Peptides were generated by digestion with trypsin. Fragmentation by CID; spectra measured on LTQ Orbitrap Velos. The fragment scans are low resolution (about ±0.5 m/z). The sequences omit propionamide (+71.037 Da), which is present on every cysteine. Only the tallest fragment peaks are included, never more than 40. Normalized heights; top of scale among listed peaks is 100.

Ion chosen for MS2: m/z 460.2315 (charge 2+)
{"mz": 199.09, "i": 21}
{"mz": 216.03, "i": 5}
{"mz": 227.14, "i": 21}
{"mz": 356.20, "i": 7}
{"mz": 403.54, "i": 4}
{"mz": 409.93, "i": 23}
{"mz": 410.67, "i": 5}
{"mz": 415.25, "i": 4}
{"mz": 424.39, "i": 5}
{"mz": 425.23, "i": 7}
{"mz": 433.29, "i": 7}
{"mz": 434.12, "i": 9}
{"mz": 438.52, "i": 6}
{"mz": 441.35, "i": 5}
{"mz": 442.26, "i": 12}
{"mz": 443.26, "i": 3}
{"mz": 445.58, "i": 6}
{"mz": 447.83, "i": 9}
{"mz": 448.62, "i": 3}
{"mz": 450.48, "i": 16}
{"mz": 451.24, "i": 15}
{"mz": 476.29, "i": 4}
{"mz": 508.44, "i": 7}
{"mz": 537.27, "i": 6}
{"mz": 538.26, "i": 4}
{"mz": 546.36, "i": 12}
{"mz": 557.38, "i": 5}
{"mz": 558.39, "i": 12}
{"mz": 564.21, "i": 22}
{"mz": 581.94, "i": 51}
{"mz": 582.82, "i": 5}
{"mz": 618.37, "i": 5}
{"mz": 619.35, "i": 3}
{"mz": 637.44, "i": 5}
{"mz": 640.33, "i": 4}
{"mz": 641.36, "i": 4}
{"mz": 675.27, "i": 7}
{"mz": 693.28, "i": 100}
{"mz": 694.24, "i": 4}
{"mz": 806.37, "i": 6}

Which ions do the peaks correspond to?
* 199.09 = a2
* 227.14 = b2
* 356.20 = b3
* 415.25 = y3-H2O
* 433.29 = y3
* 564.21 = y4
* 675.27 = y5-H2O
* 693.28 = y5
* 694.24 = y5 13C
* 806.37 = y6

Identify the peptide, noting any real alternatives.
1) LLEMEER, almost certain

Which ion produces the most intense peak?
The identity of the m/z 693.28 peak is y5: the last 5 residues (EMEER), charge 1+.

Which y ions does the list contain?
y3, y4, y5 and y6.